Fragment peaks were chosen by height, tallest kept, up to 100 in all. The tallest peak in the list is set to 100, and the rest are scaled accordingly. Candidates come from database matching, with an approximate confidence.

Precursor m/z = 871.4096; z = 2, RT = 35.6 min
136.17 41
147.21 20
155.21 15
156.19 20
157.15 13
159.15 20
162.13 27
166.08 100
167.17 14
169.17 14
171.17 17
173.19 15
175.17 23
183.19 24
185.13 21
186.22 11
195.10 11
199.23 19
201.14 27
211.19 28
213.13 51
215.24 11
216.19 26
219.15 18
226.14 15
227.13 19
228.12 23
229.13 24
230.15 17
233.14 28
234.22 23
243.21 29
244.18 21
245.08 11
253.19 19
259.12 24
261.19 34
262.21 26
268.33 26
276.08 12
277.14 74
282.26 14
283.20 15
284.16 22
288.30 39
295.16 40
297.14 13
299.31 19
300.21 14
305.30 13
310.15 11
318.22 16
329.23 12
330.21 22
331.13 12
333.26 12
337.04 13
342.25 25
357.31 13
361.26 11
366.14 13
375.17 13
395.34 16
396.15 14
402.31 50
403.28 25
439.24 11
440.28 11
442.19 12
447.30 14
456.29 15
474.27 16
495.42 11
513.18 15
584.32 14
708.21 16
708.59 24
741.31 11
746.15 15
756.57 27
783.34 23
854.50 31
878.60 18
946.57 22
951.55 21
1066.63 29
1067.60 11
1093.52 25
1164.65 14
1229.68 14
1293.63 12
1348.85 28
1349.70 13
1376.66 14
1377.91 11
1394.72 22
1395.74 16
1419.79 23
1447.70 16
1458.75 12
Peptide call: LGIPTTRPDDYFAEM[Oxidation]
How sure: confident
Modifications: oxidation on M15
Chemical formula: C77H116N18O26S
Calculated mass: 1740.8029 Da
Error: +1.0 ppm
Explained intensity: 21%
Bond coverage: 8 of 14
Precursor neutral mass: 1740.805 Da
Termini: one end was not made by the enzyme
Residues whose order the peaks leave open: L1-G2, P4-D9
Peak assignments:
ion	m/z
immonium Y	136.17
y1	166.08
b2	171.17
y2-18	277.14
b3	284.16
y2	295.16
y3	366.14
y4	513.18
b9	951.55
b10	1066.63
b10 13C	1067.60
b11	1229.68
b12	1376.66
b13	1447.70
y12	1458.75

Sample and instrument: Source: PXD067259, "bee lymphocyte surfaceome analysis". Source species: Apis mellifera. The sample: material: hemocytes; extract: cell-surface tryptic shaving peptides. Proteins were subjected to digestion with trypsin. Instrument and fragmentation method: Orbitrap Exploris 240, HCD. Fragment masses are of low resolution, good to about 0.5 m/z.